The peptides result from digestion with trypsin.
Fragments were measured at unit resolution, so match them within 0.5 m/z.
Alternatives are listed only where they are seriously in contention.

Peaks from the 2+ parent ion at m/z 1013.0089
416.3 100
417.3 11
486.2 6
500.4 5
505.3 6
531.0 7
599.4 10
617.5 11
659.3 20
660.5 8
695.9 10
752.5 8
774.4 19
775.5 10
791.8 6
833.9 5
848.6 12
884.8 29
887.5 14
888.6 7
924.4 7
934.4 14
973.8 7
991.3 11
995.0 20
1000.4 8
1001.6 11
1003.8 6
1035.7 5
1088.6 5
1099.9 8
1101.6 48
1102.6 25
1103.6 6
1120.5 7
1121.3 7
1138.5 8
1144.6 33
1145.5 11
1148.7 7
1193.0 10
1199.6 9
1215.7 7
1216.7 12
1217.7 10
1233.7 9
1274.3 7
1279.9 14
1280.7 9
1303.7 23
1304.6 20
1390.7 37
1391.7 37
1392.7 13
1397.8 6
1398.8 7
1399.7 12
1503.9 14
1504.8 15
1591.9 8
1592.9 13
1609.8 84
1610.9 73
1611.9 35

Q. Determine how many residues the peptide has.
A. Residue count: 19.

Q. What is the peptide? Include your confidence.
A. GTVTYISSDTLLDKDPSGR
Confidence: firm
Runners-up: none close

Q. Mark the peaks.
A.
* 416.3 = y4+
* 417.3 = y4+ M+1
* 505.3 = b5-NH3+
* 617.5 = b6-H2O+
* 659.3 = y6+
* 660.5 = y6+ M+1
* 695.9 = y13++
* 752.5 = y14++
* 774.4 = y7+
* 775.5 = y7+ M+1
* 833.9 = y15++
* 884.8 = y16++
* 887.5 = y8+
* 888.6 = y8+ M+1
* 924.4 = b9+
* 1101.6 = y10+
* 1102.6 = y10+ M+1
* 1120.5 = b11-H2O+
* 1138.5 = b11+
* 1199.6 = y11-NH3+
* 1216.7 = y11+
* 1217.7 = y11+ M+1
* 1233.7 = b12-H2O+
* 1303.7 = y12+
* 1304.6 = y12+ M+1
* 1390.7 = y13+
* 1391.7 = y13+ M+1
* 1503.9 = y14+
* 1504.8 = y14+ M+1
* 1591.9 = b15-H2O+
* 1592.9 = b15-NH3+
* 1609.8 = b15+
* 1610.9 = b15+ M+1

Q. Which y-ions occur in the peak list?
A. y4, y6, y7, y8, y10, y11, y12, y13, y14, y15 and y16.

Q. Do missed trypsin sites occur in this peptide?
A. 1 altogether: after K14.

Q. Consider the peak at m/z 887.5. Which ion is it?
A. m/z 887.5 represents y8+, namely the last 8 residues (LDKDPSGR), charge 1+.

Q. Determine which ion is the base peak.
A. The annotation at m/z 416.3 is y4+, which stands for the last 4 residues (PSGR), charge 1+.